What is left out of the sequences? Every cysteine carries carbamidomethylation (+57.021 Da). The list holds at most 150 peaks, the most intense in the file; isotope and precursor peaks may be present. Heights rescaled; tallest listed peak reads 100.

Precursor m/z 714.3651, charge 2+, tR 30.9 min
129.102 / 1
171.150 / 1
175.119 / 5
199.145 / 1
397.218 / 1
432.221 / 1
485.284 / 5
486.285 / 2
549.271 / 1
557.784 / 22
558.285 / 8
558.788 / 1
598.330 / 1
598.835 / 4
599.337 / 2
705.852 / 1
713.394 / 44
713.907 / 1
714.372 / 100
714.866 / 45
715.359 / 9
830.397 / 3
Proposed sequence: VVDQRPATEQER
Posterior probability: 90%
Elemental formula: C58H98N20O22 | Calculated monoisotopic mass: 1426.7165 Da | Mass error: -0.6 ppm | Intensity explained: 17% | Cleavages seen: 5 of 11 | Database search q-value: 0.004 | Source protein: DUF4892 domain-containing protein (PP_4163, Q88FD5) | Observed mass: 1426.716 Da
Peaks accounted for:
557.78 y9(2+)
558.29 y9(2+) iso1
175.12 y1
830.40 y7
171.15 a2
598.33 b5
549.27 y9-NH3(2+)
705.85 precursor-NH3(2+)
558.79 y9(2+) iso2
199.15 b2
432.22 y3

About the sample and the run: Sample origin: Pseudomonas putida KT2440. The proteins had been digested by trypsin. The peptides were measured on LTQ Orbitrap XL.